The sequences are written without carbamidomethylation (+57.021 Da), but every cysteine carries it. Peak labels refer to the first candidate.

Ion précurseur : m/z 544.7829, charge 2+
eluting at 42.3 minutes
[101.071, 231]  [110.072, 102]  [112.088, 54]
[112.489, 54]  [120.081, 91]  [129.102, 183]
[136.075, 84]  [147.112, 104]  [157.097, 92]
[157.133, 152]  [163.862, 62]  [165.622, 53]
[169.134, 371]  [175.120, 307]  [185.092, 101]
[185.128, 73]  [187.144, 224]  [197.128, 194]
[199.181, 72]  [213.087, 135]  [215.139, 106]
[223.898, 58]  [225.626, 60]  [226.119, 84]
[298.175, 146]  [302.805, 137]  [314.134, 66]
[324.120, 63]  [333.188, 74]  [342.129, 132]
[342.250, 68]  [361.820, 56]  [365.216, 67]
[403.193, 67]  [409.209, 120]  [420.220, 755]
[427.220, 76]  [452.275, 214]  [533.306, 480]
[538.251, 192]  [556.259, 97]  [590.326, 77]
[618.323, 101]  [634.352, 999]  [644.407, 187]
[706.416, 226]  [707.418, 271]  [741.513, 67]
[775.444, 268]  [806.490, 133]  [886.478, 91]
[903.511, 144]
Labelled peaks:
* 101.071 = Q immonium
* 112.088 = R-NH3 immonium
* 175.120 = y1
* 187.144 = internal TL-CO
* 197.128 = internal TL-H2O
* 213.087 = a2
* 215.139 = internal TL
* 314.134 = a3
* 324.120 = b3-H2O
* 333.188 = y3
* 342.129 = b3
* 365.216 = y7-H2O++
* 403.193 = y4-NH3
* 420.220 = y4
* 533.306 = y5
* 538.251 = b5-H2O
* 556.259 = b5
* 634.352 = y6
Ranking:
- [-17.0265]-QETLTISSAR 0.99
Mods: cyclisation to pyroglutamate on the N-terminus; Chemical formula: C45H77N13O18; Error: +0.3 ppm; Share of listed intensity explained: 50%; Residues the ladder does not order: Q1-T3, S8-A9

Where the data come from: The study's record names Mus musculus and Rattus norvegicus. Recorded for this sample: genotype: T178B knockdown (shRNA); treatment: affinity purification with anti-PTPRS; method: Q Exactive HF-X, HCD top25. Digestion enzyme: trypsin.